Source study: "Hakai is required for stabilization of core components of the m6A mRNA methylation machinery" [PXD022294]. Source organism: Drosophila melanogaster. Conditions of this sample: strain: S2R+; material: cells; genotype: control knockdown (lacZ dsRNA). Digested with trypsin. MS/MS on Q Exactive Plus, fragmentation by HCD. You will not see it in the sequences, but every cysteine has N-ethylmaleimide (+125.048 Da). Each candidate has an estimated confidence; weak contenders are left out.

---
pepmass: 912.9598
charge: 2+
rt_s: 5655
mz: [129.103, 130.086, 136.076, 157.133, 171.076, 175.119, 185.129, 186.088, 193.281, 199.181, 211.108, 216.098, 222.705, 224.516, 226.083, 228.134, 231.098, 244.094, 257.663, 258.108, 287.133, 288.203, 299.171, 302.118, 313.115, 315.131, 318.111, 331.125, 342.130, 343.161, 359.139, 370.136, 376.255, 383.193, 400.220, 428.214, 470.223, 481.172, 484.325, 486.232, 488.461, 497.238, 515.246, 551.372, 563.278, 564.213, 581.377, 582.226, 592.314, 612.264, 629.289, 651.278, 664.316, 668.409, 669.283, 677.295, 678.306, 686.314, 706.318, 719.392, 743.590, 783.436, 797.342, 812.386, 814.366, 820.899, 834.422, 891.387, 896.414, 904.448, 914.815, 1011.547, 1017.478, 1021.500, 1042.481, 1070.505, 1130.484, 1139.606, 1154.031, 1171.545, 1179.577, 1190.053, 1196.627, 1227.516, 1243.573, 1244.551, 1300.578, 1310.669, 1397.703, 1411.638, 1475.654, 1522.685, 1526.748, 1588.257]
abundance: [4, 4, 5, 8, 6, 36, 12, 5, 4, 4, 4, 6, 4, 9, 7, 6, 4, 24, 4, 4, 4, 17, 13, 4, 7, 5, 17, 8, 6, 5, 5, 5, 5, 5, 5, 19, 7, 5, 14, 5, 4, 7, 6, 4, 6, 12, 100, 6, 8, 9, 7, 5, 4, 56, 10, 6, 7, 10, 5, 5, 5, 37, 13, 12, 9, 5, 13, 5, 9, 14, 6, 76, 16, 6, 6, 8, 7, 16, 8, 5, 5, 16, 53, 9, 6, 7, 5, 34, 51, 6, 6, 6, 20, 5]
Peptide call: LANESNGQVEDSPPVIR
Estimated probability: 99%
Close rivals: none found
Modifications: none
Formula: C76H125N23O29
Share of listed intensity explained: 69%
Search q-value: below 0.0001
Organism: Drosophila melanogaster
Peak identities: 157.133 is a2; 175.119 is y1; 185.129 is b2; 186.088 is int(AN); 216.098 is int(NE-28); 226.083 is int(NE-18); 228.134 is int(QV); 244.094 is int(NE); 288.203 is y2; 299.171 is b3; 313.115 is int(NES-18); 315.131 is int(ANE); 331.125 is int(NES); 400.220 is a4; 428.214 is b4; 484.325 is y4; 497.238 is b5-18; 515.246 is b5; 581.377 is y5; 612.264 is b6-17; 629.289 is b6; 668.409 is y6; 669.283 is b7-17; 686.314 is b7; 783.436 is y7; 797.342 is b8-17; 812.386 is y15-17^2; 814.366 is b8; 820.899 is y15^2; 896.414 is b9-17; 904.448 is prec-17^2; 1011.547 is y9; 1042.481 is b10; 1139.606 is y10; 1196.627 is y11; 1227.516 is b12-17; 1310.669 is y12; 1397.703 is y13; 1526.748 is y14